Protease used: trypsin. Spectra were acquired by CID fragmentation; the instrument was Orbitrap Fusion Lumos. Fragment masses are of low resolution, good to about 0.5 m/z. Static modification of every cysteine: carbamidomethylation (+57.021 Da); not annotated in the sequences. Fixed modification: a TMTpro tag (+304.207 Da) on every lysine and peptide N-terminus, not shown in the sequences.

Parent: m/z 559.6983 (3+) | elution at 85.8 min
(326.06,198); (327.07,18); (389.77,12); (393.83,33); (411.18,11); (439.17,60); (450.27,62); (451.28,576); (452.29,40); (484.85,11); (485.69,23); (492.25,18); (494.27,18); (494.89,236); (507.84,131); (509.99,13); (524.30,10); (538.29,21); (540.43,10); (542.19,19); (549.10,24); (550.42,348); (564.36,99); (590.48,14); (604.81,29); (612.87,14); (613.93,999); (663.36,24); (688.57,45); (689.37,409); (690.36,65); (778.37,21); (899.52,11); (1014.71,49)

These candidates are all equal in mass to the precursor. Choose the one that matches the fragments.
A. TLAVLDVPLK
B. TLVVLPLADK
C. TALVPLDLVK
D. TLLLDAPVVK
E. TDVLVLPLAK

C = TALVPLDLVK. Count of matched b and y ions: 5 for A, 1 for B, 10 for C, 2 for D and 1 for E.

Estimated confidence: 99%
Peak assignments:
393.83: b5^2
450.27: b6^2
451.28: y1
452.29: y1+i
485.69: y6-H2O^2
494.89: y6^2
507.84: b7^2
550.42: y2
564.36: b8^2
604.81: b9-H2O^2
613.93: b9^2
663.36: y3
689.37: b4
690.36: b4+i
778.37: y4
899.52: b6
1014.71: b7